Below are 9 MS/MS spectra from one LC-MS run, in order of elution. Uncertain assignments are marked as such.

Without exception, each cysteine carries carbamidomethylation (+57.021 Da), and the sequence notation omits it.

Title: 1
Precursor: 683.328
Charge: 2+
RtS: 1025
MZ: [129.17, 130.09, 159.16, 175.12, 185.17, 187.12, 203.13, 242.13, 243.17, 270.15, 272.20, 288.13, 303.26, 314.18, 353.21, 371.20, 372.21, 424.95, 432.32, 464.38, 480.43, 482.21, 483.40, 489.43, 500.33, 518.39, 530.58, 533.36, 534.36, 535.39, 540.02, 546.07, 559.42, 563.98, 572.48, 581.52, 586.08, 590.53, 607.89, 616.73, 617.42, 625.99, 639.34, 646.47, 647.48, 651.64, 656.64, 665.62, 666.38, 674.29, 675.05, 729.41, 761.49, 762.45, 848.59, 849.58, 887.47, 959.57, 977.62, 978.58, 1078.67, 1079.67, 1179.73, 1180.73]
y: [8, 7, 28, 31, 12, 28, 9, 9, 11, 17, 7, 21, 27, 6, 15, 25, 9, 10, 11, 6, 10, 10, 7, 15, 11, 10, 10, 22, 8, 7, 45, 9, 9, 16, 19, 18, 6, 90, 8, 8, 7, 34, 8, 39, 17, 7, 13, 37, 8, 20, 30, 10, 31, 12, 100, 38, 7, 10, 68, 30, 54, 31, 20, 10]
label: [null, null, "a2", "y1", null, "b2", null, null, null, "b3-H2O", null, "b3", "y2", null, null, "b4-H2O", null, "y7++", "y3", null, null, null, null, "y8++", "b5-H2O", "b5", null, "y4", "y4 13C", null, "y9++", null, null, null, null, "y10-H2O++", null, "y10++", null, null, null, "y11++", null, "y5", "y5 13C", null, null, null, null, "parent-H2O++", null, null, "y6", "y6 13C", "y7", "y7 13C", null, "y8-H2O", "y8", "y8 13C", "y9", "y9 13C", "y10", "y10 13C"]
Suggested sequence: N(deam)ATTESDLTEKR [very strong, 98%]
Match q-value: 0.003

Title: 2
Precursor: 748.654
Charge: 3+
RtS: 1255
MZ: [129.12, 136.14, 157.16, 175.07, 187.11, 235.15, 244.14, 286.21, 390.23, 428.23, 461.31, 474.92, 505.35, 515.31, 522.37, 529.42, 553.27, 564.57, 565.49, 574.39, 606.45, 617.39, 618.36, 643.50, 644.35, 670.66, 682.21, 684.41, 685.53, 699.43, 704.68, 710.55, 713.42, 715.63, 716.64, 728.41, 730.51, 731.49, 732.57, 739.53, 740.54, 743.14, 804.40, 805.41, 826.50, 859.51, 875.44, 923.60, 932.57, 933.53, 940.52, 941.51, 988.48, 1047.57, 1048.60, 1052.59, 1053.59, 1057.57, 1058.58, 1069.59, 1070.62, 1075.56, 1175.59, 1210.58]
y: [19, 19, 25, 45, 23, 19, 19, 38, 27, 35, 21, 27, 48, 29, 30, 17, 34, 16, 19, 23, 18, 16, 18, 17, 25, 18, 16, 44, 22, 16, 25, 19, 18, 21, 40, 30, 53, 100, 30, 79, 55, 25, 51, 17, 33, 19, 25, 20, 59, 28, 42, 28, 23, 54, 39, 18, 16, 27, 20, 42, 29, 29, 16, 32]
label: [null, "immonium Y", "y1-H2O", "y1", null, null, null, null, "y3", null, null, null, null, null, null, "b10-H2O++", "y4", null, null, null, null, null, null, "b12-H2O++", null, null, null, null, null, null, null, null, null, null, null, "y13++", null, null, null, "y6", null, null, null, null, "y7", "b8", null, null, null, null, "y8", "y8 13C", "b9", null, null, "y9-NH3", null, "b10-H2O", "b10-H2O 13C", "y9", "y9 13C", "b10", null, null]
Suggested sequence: GNSDREEAESVENSGEYSQR as its M+1 isotope [very strong, 99%]
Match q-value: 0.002

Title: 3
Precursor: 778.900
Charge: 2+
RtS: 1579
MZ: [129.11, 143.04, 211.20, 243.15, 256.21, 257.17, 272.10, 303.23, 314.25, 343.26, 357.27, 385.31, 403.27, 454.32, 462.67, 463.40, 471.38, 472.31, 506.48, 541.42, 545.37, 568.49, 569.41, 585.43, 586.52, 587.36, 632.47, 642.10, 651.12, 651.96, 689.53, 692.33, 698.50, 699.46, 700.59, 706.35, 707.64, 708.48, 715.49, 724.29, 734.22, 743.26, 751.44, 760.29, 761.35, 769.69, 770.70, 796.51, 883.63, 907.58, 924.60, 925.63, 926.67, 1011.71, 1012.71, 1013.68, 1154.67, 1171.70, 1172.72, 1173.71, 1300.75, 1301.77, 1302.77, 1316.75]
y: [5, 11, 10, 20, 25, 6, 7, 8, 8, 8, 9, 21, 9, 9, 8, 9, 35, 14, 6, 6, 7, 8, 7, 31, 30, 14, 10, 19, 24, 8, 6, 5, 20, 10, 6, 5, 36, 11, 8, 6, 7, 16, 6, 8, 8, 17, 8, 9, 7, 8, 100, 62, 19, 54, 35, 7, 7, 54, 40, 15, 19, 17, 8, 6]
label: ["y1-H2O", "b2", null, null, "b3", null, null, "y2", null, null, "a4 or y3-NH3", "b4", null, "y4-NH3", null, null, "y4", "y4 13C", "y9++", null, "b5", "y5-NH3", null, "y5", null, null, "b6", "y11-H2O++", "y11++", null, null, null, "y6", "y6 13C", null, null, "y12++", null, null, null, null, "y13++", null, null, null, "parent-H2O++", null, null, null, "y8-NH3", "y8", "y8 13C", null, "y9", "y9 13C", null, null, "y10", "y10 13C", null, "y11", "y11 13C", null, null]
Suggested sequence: AALECSPEINPARK as its M+1 isotope [very strong, 99%]
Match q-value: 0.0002

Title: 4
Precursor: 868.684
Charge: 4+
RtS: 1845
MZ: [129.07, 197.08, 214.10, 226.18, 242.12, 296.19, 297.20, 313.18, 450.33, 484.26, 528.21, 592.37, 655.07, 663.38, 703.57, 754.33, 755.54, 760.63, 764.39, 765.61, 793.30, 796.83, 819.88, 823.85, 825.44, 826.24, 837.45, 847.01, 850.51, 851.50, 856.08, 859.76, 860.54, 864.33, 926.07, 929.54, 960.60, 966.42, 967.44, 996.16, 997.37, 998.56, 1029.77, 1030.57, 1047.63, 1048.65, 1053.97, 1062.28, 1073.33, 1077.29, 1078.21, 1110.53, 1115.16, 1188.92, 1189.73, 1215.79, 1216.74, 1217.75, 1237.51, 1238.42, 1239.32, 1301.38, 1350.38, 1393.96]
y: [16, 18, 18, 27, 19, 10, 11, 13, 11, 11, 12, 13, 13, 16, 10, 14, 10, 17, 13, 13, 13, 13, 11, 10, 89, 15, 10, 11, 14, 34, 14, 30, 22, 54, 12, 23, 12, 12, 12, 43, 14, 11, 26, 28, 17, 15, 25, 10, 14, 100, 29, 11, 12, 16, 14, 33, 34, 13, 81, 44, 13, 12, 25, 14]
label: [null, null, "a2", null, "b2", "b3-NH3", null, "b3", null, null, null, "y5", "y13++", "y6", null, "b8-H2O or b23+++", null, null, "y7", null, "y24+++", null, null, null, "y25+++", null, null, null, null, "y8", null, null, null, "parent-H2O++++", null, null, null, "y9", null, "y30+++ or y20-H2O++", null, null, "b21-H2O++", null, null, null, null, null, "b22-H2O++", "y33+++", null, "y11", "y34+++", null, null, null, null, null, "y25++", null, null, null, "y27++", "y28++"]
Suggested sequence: QLAATAESPKPPQ(deam)AASRPATTSPTGSDSTAQSTTR as its M+1 isotope [weak, 50%]; else QLAATAESPKPPQAASRPATTSPTGSDSTAQSTTR as its M+2 isotope [weak, 40%]

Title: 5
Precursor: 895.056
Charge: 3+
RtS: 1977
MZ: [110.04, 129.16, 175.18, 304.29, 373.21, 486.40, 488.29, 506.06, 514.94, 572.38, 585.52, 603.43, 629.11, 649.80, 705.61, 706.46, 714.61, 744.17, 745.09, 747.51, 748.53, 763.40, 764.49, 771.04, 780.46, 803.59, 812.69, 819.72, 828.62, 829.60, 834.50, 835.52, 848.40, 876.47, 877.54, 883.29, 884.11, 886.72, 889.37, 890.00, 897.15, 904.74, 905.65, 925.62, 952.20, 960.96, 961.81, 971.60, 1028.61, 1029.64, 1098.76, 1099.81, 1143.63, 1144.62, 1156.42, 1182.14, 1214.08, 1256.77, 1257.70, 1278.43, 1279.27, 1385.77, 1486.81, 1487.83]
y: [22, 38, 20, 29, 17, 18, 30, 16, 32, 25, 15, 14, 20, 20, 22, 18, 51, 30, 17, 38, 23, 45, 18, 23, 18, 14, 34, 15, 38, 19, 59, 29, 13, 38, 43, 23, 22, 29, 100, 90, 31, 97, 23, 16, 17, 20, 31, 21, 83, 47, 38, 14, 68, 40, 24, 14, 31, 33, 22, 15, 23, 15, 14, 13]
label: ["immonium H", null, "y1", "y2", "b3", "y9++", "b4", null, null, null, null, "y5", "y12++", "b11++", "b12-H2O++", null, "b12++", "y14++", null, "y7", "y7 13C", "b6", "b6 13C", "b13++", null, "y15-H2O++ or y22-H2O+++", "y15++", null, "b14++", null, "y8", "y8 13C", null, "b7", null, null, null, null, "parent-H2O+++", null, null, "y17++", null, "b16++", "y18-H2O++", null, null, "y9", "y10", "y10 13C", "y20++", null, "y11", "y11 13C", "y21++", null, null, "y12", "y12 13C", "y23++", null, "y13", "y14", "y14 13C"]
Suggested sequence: KEDDCDLPSHTELN(deam)GHSGSLGEER [very strong, 98%]
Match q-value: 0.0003

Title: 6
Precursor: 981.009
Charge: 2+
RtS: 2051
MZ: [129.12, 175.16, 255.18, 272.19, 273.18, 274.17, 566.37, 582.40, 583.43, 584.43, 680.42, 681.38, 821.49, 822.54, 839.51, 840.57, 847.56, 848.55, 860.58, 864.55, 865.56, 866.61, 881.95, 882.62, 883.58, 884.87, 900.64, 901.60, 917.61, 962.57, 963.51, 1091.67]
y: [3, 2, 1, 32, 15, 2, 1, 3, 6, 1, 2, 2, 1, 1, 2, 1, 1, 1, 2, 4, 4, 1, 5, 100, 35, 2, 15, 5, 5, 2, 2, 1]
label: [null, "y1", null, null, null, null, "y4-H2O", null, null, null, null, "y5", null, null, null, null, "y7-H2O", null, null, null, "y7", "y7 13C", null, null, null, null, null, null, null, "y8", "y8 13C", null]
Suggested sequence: MDLGPGDAAGGGPLAPRPRR [very weak, 20%]; else LKN(deam)DIDAVTTDKEAVEAK [very weak, 10%]; else something unlisted [moderate, 70%]

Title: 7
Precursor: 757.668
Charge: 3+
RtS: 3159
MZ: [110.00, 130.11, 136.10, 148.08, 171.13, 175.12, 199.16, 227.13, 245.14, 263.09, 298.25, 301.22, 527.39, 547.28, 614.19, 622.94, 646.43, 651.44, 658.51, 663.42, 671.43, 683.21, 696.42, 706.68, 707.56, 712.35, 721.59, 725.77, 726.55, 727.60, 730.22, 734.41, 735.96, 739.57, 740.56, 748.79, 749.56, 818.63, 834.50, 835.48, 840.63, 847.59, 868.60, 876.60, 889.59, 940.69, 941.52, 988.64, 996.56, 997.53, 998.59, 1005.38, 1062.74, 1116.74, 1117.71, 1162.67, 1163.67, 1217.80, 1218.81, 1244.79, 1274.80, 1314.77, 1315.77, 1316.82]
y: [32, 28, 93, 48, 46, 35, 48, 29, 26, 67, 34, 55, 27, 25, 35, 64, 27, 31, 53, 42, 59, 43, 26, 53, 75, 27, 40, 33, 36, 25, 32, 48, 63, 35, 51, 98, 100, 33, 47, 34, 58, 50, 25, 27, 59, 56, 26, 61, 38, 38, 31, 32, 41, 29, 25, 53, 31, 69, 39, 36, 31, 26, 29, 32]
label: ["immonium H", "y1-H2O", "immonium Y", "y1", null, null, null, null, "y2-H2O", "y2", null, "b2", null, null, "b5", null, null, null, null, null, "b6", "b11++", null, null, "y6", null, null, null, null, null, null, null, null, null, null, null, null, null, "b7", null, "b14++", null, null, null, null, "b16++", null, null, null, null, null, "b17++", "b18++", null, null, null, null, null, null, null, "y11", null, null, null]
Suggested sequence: HYEALGYYPNRVTN(deam)AEEDE [weak, 60%]; else HYEALGYYPN(deam)RVTNAEEDE [very weak, 35%]

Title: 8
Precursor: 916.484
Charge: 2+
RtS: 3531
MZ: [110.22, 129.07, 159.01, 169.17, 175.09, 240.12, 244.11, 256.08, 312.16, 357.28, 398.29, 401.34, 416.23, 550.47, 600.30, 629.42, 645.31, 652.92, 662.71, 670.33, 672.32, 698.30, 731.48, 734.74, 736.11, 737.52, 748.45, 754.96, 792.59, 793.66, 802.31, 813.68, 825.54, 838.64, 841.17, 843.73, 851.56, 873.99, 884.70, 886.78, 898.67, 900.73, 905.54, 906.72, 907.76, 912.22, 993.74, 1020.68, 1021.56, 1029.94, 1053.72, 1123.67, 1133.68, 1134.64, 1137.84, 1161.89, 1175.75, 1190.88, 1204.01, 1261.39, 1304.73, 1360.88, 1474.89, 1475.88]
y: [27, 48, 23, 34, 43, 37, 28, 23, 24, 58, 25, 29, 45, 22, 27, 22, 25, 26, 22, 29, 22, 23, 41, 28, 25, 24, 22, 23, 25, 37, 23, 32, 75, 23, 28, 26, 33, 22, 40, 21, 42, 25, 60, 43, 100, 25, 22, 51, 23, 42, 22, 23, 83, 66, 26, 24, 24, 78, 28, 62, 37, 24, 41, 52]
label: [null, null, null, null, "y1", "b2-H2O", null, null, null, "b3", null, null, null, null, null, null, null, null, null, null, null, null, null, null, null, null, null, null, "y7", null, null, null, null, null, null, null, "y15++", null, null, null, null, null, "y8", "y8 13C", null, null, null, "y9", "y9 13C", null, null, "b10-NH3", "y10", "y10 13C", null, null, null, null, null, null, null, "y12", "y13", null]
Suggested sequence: EKVNNILDLTTEASQR as its M+1 isotope [very strong, 99%]
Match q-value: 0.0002

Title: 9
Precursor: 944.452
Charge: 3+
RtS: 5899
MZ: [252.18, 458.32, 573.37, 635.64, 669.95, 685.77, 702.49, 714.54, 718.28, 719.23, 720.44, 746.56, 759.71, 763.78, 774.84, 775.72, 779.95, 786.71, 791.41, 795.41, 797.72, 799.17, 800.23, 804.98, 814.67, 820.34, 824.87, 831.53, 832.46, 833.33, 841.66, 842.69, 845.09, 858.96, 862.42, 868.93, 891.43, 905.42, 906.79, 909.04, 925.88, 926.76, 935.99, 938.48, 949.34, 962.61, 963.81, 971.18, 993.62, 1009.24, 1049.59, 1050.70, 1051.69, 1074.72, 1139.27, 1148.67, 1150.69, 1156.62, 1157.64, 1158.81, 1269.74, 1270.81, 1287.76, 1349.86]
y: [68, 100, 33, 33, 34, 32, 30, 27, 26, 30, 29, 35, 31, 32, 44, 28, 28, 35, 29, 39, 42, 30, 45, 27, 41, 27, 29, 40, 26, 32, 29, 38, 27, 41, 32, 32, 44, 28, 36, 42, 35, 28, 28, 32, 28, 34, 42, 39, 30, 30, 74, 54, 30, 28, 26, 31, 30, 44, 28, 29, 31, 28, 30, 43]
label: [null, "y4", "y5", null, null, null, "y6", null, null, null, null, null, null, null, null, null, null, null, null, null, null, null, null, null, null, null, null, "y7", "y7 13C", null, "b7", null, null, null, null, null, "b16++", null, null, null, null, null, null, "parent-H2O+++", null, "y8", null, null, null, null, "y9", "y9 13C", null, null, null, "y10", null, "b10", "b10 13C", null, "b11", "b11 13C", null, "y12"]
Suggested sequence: FVATFM(ox)QEGELLVNSVSMEEDPSVR as its M+1 isotope [strong, 90%]
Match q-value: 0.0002

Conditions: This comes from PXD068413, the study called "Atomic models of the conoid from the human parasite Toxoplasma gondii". Organism(s): Toxoplasma gondii. The digest was prepared with trypsin. Spectrometer: Orbitrap Eclipse. Expect fragment mass errors of up to 0.5 m/z.